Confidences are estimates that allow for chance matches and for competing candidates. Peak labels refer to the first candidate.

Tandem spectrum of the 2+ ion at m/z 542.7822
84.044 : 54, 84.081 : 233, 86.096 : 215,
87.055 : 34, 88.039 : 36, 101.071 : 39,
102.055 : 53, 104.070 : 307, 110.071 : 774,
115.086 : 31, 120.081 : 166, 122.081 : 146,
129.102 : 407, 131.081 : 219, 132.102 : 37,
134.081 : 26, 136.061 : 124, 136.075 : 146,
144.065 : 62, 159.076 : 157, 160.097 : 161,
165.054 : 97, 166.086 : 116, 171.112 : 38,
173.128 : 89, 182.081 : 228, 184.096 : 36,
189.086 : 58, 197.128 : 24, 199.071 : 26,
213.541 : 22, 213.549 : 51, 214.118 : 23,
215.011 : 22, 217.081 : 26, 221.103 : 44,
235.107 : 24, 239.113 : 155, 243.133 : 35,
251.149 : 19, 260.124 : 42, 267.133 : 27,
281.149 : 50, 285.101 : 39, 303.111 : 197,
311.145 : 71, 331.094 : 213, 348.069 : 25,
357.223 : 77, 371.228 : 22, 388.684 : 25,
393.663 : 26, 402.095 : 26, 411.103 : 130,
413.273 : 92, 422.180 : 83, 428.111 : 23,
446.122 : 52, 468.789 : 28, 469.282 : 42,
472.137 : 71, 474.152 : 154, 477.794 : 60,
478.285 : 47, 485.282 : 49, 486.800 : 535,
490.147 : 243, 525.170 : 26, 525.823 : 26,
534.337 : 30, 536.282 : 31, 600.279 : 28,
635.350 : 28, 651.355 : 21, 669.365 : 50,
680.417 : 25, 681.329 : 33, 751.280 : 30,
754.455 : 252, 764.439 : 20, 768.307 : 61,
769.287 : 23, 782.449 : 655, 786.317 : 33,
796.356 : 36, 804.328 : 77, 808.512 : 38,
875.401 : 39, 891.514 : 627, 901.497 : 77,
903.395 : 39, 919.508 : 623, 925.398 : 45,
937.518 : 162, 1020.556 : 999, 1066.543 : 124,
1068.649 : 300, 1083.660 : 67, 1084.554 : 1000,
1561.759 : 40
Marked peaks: y2 303.111, y5 600.279, b3 357.223, b4 485.282, b6 669.365, b7 782.449, b8 919.508, y1-CH4SO 102.055, y2-CH4SO 239.113, y2-H2O 285.101, y5-CH4SO 536.282, b6-H2O 651.355, b7-H2O 764.439, b8-H2O 901.497, a2 173.128, a7 754.455, a8 891.514, precursor 1084.554, immonium Q-NH3 84.044, immonium L/I 86.096, immonium Q 101.071, immonium H 110.071
Proposed peptide: SIRQPSLHM[Oxidation] - very strong
Monoisotopic mass: 1083.5495 Da
Precursor error: +0.3 ppm
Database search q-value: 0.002
Source protein: Metastasis-associated protein MTA2 (MTA2, O94776)
Residues whose order the peaks leave open: S1-R3, P5-S6

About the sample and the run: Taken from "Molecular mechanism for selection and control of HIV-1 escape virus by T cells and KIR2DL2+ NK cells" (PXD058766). Species in the dataset: Homo sapiens and Human immunodeficiency virus 1. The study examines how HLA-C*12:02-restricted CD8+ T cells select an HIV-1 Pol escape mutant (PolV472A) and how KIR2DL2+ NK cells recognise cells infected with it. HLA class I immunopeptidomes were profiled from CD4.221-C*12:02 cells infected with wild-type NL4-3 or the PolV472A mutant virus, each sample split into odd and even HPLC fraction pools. Sample conditions: strain: CD4.221-C*12:02; material: B lymphoblastoid cells; treatment: HIV-1 NL4-3 infection; genotype: virus wild type; time: 3 days post infection; extract: HLA class I peptides (W6/32 immunoprecipitation); fraction: even fraction pool. Protease digestion: not performed. Run on Q Exactive HF.